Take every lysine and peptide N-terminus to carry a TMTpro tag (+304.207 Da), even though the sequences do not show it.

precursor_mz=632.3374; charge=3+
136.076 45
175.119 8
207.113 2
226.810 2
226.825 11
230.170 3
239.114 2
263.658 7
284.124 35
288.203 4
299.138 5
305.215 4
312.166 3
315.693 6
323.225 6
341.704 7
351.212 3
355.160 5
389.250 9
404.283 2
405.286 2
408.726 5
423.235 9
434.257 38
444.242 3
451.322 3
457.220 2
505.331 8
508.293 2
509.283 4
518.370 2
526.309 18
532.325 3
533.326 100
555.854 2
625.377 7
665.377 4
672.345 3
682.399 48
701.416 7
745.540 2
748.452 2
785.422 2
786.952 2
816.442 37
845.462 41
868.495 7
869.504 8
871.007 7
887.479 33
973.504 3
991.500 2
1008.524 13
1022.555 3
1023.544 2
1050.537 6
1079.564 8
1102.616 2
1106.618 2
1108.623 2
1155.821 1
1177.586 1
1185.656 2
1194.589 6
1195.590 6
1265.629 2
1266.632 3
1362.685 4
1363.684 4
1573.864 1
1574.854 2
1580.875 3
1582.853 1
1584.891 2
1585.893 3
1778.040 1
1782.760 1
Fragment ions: 136.076 is immonium Y, 175.119 is y1, 239.114 is HT internal, 263.658 is y4++, 284.124 is PAD internal, 288.203 is y2, 305.215 is whole tag, 341.704 is y6++, 355.160 is PADA internal, 389.250 is y3, 423.235 is y7++, 434.257 is b1, 457.220 is YGVH internal, 505.331 is a2, 508.293 is y4-H2O, 509.283 is y4-NH3, 526.309 is y4, 533.326 is b2, 625.377 is y5, 665.377 is y6-NH3, 682.399 is y6, 701.416 is b4, 816.442 is b5, 845.462 is y7, 887.479 is b6, 991.500 is y8-NH3, 1008.524 is y8, 1050.537 is b7, 1079.564 is y9, 1194.589 is y10, 1195.590 is b8-H2O, 1265.629 is y11, 1266.632 is y11 M+1, 1362.685 is y12, 1363.684 is y12 M+1
First choice: EVPADAYYGVHTLR
Certainty: almost certain
Elemental formula: C80[13C]7H132N20[15N]2O25 | Monoisotopic mass: 1893.9910 Da | Error: -0.3 ppm | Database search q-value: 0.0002 | Order not fixed by the main ion series: none

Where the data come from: Proteins were proteolysed with trypsin. The data come from Orbitrap Fusion Lumos.